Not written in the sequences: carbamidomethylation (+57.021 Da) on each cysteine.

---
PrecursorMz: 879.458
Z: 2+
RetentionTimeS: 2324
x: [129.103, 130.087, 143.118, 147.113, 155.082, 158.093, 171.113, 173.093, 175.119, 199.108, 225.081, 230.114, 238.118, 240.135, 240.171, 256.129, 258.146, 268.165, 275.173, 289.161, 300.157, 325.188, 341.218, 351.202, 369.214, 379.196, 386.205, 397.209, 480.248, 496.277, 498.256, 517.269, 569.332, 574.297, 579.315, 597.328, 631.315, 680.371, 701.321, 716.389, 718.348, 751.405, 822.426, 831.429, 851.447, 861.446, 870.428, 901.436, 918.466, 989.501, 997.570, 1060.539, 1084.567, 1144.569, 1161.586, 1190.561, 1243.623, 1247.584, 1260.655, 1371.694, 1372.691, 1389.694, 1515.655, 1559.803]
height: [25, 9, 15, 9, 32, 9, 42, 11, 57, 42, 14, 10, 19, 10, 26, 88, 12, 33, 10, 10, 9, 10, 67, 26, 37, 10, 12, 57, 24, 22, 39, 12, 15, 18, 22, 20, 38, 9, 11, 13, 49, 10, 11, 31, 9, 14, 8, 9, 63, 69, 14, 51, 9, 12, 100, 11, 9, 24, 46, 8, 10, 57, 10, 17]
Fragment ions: 147.113: y1 +K | 275.173: y2 +Q | 517.269: y4 +NQ | 574.297: y5 +G | 631.315: y6 +G | 718.348: y7 +S | 831.429: y8 +L | 918.466: y9 +S | 989.501: y10 +A | 1060.539: y11 +A | 1161.586: y12 +T | 1260.655: y13 +V | 1389.694: y14 +E | 1559.803: y16 +GI | 199.108: b2 +TP | 256.129: b3 +G | 369.214: b4 +I | 498.256: b5 +E | 597.328: b6 +V | 129.103: y1-H2O | 130.087: y1-NH3 | 258.146: y2-NH3 | 386.205: y3-NH3 | 701.321: y7-NH3 | 901.436: y9-NH3 | 1144.569: y12-NH3 | 1243.623: y13-NH3 | 1371.694: y14-H2O | 238.118: b3-H2O | 351.202: b4-H2O | 480.248: b5-H2O | 579.315: b6-H2O | 751.405: b8-H2O | 171.113: a2 | 341.218: a4 | 569.332: a6 | 155.082: int. PG | 173.093: int. TA | 230.114: int. AAS | 268.165: int. PGI | 300.157: int. GIE | 397.209: int. PGIE | 496.277: int. PGIEV | 1372.691: y14-H2O 13C
Candidate: TPGIEVTAASLSGGNQQK
Confidence: 0.99
PTMs: none
Calculated monoisotopic mass: 1756.8955 Da
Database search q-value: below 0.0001
Taxon: Streptomyces peucetius
Order not shown by the fragments: T1-P2, N15-Q16

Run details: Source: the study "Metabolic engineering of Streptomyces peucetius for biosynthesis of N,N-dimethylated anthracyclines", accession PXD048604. Species sampled: Streptomyces peucetius subsp. caesius. Proteins were cut into peptides with trypsin. The mass spectrometer used was Q Exactive HF, with HCD as the fragmentation method.